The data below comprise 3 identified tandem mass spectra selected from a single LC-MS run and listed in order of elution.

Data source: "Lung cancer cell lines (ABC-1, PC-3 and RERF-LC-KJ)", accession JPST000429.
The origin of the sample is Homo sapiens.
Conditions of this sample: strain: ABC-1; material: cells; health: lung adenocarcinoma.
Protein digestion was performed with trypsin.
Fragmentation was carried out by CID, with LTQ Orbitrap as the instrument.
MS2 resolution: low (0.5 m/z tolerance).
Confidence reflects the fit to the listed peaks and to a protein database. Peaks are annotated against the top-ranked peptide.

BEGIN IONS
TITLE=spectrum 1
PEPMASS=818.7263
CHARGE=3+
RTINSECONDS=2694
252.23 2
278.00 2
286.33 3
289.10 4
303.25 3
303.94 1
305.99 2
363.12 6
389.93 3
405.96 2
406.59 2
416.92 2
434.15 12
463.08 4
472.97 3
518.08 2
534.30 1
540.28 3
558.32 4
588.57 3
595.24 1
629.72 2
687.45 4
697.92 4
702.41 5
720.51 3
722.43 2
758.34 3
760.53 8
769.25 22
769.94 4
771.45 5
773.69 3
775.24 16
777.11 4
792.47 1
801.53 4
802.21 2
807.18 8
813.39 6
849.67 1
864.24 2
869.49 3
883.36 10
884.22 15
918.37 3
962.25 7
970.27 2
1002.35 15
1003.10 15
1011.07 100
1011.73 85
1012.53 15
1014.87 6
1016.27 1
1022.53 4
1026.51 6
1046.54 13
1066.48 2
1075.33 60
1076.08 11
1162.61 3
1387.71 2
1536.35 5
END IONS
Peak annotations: 720.51 y13²⁺ | 883.36 y16²⁺ | 1011.07 y19²⁺ | 1046.54 y20²⁺ | 1075.33 y21²⁺ | 775.24 y22³⁺ | 305.99 b2 | 363.12 b3 | 434.15 b4 | 918.37 b9 | 629.72 b13²⁺ | 1387.71 b14 | 769.25 y14²⁺ or y22-H2O³⁺ | 1002.35 y19-H2O²⁺ or y19-NH3²⁺
Best candidate: MC[+71.0371]GAPSATQPATAETQHIADQVR [90%]
Species: Homo sapiens

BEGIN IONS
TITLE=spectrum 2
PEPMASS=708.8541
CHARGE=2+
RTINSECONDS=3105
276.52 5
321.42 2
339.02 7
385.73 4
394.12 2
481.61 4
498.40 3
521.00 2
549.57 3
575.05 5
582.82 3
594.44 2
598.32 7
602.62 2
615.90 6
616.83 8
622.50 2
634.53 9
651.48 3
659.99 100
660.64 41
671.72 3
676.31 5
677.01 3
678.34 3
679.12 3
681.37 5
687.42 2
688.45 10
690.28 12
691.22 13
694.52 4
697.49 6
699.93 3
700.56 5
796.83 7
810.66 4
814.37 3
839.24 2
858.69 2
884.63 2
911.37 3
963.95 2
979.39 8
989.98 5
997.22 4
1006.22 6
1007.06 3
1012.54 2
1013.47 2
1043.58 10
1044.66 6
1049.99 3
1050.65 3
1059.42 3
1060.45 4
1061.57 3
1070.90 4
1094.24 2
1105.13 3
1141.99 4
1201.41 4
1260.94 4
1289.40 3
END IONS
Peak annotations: no assignments
Best candidate: C[+71.0371]TTEGQQKPPTR [90%]
Species: Homo sapiens

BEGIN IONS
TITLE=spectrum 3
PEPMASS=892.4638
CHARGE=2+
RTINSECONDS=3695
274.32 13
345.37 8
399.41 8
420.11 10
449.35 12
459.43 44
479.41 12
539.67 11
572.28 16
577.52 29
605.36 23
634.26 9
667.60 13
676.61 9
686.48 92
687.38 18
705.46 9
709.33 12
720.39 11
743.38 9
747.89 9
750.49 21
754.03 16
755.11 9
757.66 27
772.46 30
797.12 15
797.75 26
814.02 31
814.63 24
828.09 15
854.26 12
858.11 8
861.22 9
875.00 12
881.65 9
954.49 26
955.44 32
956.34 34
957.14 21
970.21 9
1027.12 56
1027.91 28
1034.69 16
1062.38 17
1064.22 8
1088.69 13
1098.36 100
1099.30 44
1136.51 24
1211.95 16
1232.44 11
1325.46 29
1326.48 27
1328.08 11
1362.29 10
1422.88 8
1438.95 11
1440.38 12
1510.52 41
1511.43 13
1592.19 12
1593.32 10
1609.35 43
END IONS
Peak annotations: 757.66 y6 | 854.26 y7 | 1098.36 y9 | 1325.46 y11 | 459.43 b4 | 572.28 b5 | 686.48 b6 | 1027.12 b9 | 687.38 b6 iso1 | 1099.30 y9 iso1 | 1326.48 y11 iso1
Best candidate: C[+71.0371]NAVINEDPNNKLIR [85%]
Species: Homo sapiens